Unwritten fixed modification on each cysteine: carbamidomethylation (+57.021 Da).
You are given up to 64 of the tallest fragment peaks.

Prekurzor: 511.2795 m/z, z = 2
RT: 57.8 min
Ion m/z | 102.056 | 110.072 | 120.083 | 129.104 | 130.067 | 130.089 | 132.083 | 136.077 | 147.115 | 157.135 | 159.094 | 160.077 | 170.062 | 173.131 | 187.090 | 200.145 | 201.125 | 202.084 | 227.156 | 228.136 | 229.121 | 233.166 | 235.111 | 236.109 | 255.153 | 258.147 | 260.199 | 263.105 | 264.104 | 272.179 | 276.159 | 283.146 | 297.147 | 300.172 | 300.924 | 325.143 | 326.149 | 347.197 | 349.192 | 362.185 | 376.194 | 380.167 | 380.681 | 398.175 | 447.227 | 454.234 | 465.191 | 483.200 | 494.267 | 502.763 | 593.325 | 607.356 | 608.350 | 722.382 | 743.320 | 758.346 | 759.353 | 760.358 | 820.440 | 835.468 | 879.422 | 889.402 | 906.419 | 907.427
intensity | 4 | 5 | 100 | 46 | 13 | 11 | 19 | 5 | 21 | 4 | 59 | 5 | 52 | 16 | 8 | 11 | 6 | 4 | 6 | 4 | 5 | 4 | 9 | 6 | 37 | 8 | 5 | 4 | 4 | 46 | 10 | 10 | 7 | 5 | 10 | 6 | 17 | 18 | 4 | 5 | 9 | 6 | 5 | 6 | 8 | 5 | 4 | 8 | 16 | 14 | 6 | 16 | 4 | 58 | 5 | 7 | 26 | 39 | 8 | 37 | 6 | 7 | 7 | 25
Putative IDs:
#1 IDWIFAEK (confidence 99%)
Mods: none
Elemental formula: C50H72N10O13
Theoretical neutral mass: 1020.5280 Da
Bond coverage: 6 of 7
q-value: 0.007
From protein: 8-oxo-dGTP diphosphatase (RAK27_05545, A0AAW9JRH2)
Position in protein: 108-115
Measured neutral mass: 1020.544 Da
Residues whose order the peaks leave open: I1-D2
Peak assignments: 120.083 imm(F), 159.094 imm(W), 129.104 y1-H2O, 147.115 y1, 347.197 y3, 494.267 y4, 607.356 y5, 502.763 parent-NH3 2+, 130.089 y1-NH3, 276.159 y2, 258.147 y2-H2O, 201.125 a2, 229.121 b2, 102.056 imm(E)

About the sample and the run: Experimental condition: material: bacterial cells; medium: meat simulation medium; time: exponential growth phase. Proteins were digested with trypsin. For these measurements the instrument was Q Exactive HF-X and fragmentation was done by HCD.